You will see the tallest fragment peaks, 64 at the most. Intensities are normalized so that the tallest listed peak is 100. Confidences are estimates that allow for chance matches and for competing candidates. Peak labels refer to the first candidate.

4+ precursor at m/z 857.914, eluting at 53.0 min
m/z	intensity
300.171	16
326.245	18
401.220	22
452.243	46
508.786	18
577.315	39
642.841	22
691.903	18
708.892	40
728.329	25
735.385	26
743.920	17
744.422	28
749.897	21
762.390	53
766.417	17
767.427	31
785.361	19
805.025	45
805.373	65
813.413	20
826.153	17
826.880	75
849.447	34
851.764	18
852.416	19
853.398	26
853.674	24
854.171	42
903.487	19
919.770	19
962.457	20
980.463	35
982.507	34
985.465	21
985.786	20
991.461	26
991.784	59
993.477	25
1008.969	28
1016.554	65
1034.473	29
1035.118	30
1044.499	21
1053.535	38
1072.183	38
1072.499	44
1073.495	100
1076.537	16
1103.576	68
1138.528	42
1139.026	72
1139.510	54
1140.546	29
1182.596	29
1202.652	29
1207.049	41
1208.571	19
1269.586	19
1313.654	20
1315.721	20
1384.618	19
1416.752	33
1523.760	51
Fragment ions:
452.243 → b8^2
508.786 → b9^2
577.315 → b10^2
642.841 → b11^2
735.385 → b14^2
766.417 → b7
805.025 → y22^3
853.674 → parent-17^4
903.487 → b8
980.463 → y17^2
1008.969 → y18^2
1016.554 → b9
1044.499 → y19^2
1138.528 → y21^2
1139.026 → y21^2 13C
1207.049 → y22^2
Sequence: ELRGVPNHIHMGAGPPPQFNRMEEMGVQSGR
Match probability: 90%
Elemental formula: C145H230N48O43S3
Calculated monoisotopic mass: 3427.6449 Da
Explained intensity: 27%
Backbone bonds with an ion: 8 of 30
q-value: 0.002
Protein: Protein CASC3 (Casc3, Q8K3W3)
Taxon: Mus musculus
Residues whose order the peaks leave open: E1-N7, P15-R31

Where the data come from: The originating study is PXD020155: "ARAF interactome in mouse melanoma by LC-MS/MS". Sample origin: Mus musculus. Experimental condition: strain: NRAS-mutated mouse melanoma cells; material: cultured melanoma cells; medium: HAM F-12 with 10% fetal bovine serum; extract: anti-ARAF immunoprecipitation, on-bead tryptic digest. Digest: trypsin. Spectra from Q Exactive HF-X, fragmentation method HCD.